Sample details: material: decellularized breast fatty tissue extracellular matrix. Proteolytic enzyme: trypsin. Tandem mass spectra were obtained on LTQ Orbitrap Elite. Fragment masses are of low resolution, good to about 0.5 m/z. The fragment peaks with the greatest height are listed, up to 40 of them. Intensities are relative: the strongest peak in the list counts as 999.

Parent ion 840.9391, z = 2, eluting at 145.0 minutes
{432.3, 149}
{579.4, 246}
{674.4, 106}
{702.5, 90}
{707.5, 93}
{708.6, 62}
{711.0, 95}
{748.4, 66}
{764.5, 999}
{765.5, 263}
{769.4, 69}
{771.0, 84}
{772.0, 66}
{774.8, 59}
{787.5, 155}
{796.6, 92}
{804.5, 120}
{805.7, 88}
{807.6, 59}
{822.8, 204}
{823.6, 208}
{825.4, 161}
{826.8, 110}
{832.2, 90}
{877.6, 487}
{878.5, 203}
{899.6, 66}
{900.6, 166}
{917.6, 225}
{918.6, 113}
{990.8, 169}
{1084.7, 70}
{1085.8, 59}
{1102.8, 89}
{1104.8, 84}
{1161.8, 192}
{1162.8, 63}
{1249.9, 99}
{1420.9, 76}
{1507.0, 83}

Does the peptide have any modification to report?
No modification to report.

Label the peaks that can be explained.
| m/z | ion |
|---|---|
| 432.3 | y4 |
| 579.4 | y5 |
| 674.4 | b7-NH3 |
| 707.5 | y6 |
| 711.0 | y14(2+) |
| 764.5 | y7 |
| 765.5 | y7 13C |
| 787.5 | b8-NH3 |
| 804.5 | b8 |
| 832.2 | precursor-H2O(2+) |
| 877.6 | y8 |
| 878.5 | y8 13C |
| 899.6 | b9-H2O |
| 900.6 | b9-NH3 |
| 917.6 | b9 |
| 918.6 | b9 13C |
| 990.8 | y9 |
| 1084.7 | b11-H2O |
| 1102.8 | b11 |
| 1104.8 | y10 |
| 1161.8 | y11 |
| 1162.8 | y11 13C |
| 1249.9 | b12 |
| 1420.9 | y14 |
| 1507.0 | b15 |

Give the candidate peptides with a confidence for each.
LFDGSGNLLGQFSAVR (99%)

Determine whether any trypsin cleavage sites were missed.
None were missed.

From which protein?
Collagen alpha-3(VI) chain (COL6A3, A0A8D0XST9), residues 840 to 855 (other genes whose proteins hold it: 95).

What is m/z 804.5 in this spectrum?
Assignment for m/z 804.5: b8, i.e. the first 8 residues (LFDGSGNL), charge 1+.

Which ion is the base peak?
m/z 764.5 is y7: the last 7 residues (GQFSAVR), charge 1+.